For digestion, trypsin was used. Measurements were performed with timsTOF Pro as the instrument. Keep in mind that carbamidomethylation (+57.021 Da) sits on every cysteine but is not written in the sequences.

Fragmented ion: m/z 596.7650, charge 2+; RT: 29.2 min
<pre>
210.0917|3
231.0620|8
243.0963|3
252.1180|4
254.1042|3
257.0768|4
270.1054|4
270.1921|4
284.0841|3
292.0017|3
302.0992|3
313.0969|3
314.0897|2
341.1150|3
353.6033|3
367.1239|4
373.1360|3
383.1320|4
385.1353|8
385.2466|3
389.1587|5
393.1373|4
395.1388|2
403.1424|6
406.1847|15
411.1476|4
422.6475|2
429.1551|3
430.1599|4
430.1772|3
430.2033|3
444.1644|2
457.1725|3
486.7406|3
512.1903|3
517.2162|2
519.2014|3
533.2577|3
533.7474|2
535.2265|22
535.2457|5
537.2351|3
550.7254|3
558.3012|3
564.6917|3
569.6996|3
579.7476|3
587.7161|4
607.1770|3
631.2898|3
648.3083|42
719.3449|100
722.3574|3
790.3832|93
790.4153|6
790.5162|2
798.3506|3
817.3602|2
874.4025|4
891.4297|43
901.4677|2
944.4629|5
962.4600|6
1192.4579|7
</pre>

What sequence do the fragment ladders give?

A precursor at m/z 596.7650 with charge 2+ means a neutral mass of 1191.515 Da.

Here is the y series, read from the C-terminus and starting from water plus a proton (19.018):
y 406.1847: +387.1669 = a stretch that the mass alone does not identify
y 535.2265: +129.0418 = E
y 648.3083: +113.0818 = L/I
y 719.3449: +71.0366 = A
y 790.3832: +71.0383 = A
y 891.4297: +101.0465 = T
y 962.4600: +71.0303 = A
Going from the last y ion to the whole peptide (MH+): 230.06 = tentatively D + D

b series, reading in from the N-terminus, initial value a proton (1.007):
b2 231.0620: +230.0547 = tentatively D + D
b3 302.0992: +71.0372 = A
b4 403.1424: +101.0432 = T

That gives {230.0547}ATAALE{387.1669}; these steps do not settle the rest. L is written for L/I.

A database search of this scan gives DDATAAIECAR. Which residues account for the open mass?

230.0547 Da is DD, whose residues add up to 230.054.
387.1669 Da is C(+57.02)AR, whose residues add up to 387.169.
Peptide mass: 1191.519 Da (calculated).

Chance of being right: 0.99
Peak labels:
mz,ion
231.06,b(2)
284.08,b(3)-H2O
302.10,b(3)
385.14,b(4)-H2O
389.16,y(3)-NH3
403.14,b(4)
406.18,y(3)
517.22,y(4)-H2O
535.23,y(4)
631.29,y(5)-NH3
648.31,y(5)
719.34,y(6)
790.38,y(7)
874.40,y(8)-NH3
891.43,y(8)
944.46,y(9)-H2O
962.46,y(9)